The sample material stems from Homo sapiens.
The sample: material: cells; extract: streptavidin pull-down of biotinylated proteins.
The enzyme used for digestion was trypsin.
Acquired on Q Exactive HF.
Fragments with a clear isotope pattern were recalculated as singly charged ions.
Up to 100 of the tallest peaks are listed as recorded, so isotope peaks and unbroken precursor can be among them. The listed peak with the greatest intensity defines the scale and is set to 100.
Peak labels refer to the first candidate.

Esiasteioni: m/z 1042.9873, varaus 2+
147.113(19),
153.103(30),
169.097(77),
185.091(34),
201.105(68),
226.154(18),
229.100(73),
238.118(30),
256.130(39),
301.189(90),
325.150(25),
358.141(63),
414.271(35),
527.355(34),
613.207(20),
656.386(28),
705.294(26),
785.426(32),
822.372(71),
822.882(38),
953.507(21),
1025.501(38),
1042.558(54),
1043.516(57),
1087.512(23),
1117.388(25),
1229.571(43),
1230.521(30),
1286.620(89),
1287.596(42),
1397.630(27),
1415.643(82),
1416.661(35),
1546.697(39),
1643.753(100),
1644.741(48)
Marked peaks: 147.113 -> y(1); 301.189 -> y(3); 414.271 -> y(4); 527.355 -> y(5); 656.386 -> y(6); 785.426 -> y(7); 1229.571 -> y(11); 1286.620 -> y(12); 1415.643 -> y(13); 1546.697 -> y(14); 1643.753 -> y(15); 822.372 -> y(15)++; 226.154 -> y(2)-H2O; 1025.501 -> y(9)-H2O; 1397.630 -> y(13)-H2O; 169.097 -> b(2)-H2O; 256.130 -> b(3)-H2O; 185.091 -> internal SP; 201.105 -> internal PM-CO; 229.100 -> internal PM; 358.141 -> internal PME
Leading candidate: VSSPAPMEGGEEEEELLGPK (confidence 99%)
Mods: none
Monoisotopic mass: 2083.9620 Da
Precursor error: -0.9 ppm
Bond coverage: 11 of 19
Protein match: AT-rich interactive domain-containing protein 1A (ARID1A, O14497)
Position in protein: 1753-1772
Taxon: Homo sapiens